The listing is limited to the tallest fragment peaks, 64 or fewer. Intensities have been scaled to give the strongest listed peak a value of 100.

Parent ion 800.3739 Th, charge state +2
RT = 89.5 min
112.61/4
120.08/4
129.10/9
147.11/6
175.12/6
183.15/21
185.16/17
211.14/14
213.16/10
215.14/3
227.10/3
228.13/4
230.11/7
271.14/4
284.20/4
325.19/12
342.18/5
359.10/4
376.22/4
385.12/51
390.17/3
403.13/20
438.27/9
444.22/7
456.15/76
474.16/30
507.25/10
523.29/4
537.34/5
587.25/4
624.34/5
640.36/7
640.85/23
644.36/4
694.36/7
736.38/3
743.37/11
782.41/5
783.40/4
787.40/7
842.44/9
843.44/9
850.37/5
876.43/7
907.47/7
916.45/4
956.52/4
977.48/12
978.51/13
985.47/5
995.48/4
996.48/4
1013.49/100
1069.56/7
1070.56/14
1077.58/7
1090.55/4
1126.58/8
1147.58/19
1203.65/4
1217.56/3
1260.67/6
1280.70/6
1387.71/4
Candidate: C[Pyro-carbamidomethyl]SATAIPEYTFTQK
Confidence: 0.70
Close rivals: nothing close
Observed mass: 1598.733 Da
Peak identities:
112.61/4 [n/a]
120.08/4 [Imm-F]
129.10/9 [y1-H2O]
147.11/6 [y1]
175.12/6 [n/a]
183.15/21 [internal IP-CO]
185.16/17 [n/a]
211.14/14 [internal IP]
213.16/10 [n/a]
215.14/3 [n/a]
227.10/3 [internal PE]
228.13/4 [n/a]
230.11/7 [internal TQ]
271.14/4 [n/a]
284.20/4 [n/a]
325.19/12 [n/a]
342.18/5 [n/a]
359.10/4 [n/a]
376.22/4 [y3]
385.12/51 [b4-H2O]
390.17/3 [internal PEY]
403.13/20 [b4]
438.27/9 [n/a]
444.22/7 [n/a]
456.15/76 [b5-H2O]
474.16/30 [b5]
507.25/10 [y8 2+]
523.29/4 [y4]
537.34/5 [n/a]
587.25/4 [b6]
624.34/5 [y5]
640.36/7 [n/a]
640.85/23 [n/a]
644.36/4 [n/a]
694.36/7 [n/a]
736.38/3 [n/a]
743.37/11 [n/a]
782.41/5 [n/a]
783.40/4 [n/a]
787.40/7 [y6]
842.44/9 [n/a]
843.44/9 [n/a]
850.37/5 [n/a]
876.43/7 [n/a]
907.47/7 [n/a]
916.45/4 [n/a]
956.52/4 [n/a]
977.48/12 [n/a]
978.51/13 [n/a]
985.47/5 [n/a]
995.48/4 [y8-H2O]
996.48/4 [y8-NH3]
1013.49/100 [y8]
1069.56/7 [n/a]
1070.56/14 [n/a]
1077.58/7 [n/a]
1090.55/4 [n/a]
1126.58/8 [y9]
1147.58/19 [n/a]
1203.65/4 [n/a]
1217.56/3 [n/a]
1260.67/6 [n/a]
1280.70/6 [n/a]
1387.71/4 [n/a]

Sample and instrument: Proteolytic enzyme: trypsin. MS2 spectra: HCD, acquired on Orbitrap Exploris 480.